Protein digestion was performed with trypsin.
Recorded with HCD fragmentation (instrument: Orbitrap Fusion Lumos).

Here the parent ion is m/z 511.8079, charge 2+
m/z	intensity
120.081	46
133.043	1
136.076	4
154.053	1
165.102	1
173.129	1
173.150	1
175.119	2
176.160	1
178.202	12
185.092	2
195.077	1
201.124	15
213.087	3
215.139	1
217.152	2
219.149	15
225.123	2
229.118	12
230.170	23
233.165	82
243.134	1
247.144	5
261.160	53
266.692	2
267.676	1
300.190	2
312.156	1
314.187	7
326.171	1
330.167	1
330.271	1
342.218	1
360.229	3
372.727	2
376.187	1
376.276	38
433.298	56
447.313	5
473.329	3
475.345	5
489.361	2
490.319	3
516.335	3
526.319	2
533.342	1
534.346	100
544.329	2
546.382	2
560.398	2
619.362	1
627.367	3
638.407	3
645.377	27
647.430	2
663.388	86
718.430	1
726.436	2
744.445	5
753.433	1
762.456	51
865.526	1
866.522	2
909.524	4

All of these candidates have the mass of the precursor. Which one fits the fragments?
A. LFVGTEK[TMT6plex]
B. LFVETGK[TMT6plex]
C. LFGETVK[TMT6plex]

B
Ion types: b and y; matched: 6 for A, 8 for B and 5 for C.

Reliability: confident
Annotation: 120.081: imm. F, 201.124: int VE-CO, 219.149: int FV-CO, 229.118: int VE, 230.170: tag ion, 233.165: a2, 247.144: int FV, 261.160: b2, 312.156: int VET-H2O, 330.167: int VET, 342.218: b3-H2O, 360.229: b3, 372.727: y5-H2O^2, 376.187: int FVE, 376.276: y1, 433.298: y2, 516.335: y3-H2O, 534.346: y3, 645.377: y4-H2O, 663.388: y4, 744.445: y5-H2O, 762.456: y5, 909.524: y6